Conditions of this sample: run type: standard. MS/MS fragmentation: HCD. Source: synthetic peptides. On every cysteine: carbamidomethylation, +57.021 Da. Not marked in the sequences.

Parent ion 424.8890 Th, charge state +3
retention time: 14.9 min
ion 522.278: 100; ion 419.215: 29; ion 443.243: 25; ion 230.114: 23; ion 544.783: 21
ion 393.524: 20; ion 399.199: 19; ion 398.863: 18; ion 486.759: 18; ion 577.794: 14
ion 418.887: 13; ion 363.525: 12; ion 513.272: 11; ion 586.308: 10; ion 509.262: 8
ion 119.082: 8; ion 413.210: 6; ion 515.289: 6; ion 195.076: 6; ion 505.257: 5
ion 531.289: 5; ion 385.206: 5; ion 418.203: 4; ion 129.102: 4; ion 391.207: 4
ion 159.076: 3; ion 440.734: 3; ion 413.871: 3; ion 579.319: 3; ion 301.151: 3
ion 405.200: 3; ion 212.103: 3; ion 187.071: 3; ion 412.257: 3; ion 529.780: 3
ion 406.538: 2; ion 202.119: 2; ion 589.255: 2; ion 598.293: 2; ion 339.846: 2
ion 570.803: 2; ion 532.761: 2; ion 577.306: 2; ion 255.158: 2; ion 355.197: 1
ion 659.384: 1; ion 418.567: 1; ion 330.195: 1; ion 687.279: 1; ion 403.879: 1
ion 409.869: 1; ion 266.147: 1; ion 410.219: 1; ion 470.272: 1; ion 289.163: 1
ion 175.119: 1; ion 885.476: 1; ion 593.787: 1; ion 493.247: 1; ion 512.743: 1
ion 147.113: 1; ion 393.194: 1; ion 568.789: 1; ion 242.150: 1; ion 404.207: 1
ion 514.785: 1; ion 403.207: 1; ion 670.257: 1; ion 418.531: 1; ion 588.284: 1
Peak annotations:
y1	175.119
y2	289.163
y3	418.203
y4	531.289
y4^2	266.147
y5	659.384
y5^2	330.195
y7	885.476
y7^2	443.243
y8^2	486.759
y9^2	522.278
y10^2	586.308
y10^3	391.207
b2	230.114
b3	301.151
y4-H2O	513.272
y10-H2O^2	577.306
y10-NH3^2	577.794
b2-H2O	212.103
a2	202.119
prec-H2O^3	418.887
prec-NH3^3	419.215
int(AS)	159.076
int(PEK)	355.197
Possible peptides:
1. TQASPEKLENR (99%)
Calculated monoisotopic mass: 1271.6470 Da
Precursor mass error: -1.4 ppm
Matched intensity: 59%
Bond coverage: 9 of 10
Order not fixed by the main ion series: P5-E6